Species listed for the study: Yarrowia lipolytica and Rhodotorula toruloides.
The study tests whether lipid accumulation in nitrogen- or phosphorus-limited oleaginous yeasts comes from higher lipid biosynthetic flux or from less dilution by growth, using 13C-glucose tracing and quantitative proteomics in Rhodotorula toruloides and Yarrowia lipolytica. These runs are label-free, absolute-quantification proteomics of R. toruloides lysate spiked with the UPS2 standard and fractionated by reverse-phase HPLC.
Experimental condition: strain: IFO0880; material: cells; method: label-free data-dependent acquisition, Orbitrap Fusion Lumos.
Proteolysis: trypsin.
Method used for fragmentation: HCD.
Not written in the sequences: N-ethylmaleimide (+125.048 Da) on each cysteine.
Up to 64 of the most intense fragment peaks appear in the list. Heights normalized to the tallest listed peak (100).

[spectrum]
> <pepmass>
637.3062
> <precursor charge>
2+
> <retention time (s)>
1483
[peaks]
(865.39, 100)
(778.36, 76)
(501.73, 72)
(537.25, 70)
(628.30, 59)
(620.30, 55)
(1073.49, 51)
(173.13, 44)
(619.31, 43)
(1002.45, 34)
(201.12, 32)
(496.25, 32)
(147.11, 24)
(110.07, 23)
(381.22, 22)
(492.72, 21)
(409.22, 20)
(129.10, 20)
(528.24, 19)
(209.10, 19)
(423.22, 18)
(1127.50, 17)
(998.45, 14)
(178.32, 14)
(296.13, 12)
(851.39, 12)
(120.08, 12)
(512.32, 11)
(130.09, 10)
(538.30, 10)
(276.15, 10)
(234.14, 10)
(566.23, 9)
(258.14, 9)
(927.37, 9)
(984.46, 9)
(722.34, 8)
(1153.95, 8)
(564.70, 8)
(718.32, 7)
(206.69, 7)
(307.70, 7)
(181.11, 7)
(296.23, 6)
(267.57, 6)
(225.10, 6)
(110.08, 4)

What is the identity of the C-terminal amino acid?
Residue: lysine (K).

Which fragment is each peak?
110.07,H immonium
120.08,F immonium
129.10,y(1)-H2O+
130.09,y(1)-NH3+
147.11,y(1)+
173.13,a(2)+
181.11,int AH-CO
201.12,b(2)+
209.10,int AH
225.10,int HS
258.14,y(2)-H2O+
276.15,y(2)+
296.13,int AHS
409.22,b(4)+
423.22,y(3)+
492.72,y(8)-H2O++
496.25,b(5)+
501.73,y(8)++
528.24,y(9)-H2O++
537.25,y(9)++
628.30,parent-H2O++
722.34,b(7)+
778.36,y(6)+
851.39,b(8)+
865.39,y(7)+
998.45,b(9)+
1002.45,y(8)+
1073.49,y(9)+
1127.50,b(10)+

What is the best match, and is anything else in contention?
TVAHSPEEFEK
Certainty: 99%

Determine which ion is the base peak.
What appears at m/z 865.39 is y(7)+, namely the last 7 residues (SPEEFEK), charge 1+.

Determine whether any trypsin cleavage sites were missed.
No site was missed.

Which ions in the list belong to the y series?
y1, y2, y3, y6, y7, y8 and y9.

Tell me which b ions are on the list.
b2, b4, b5, b7, b8, b9 and b10.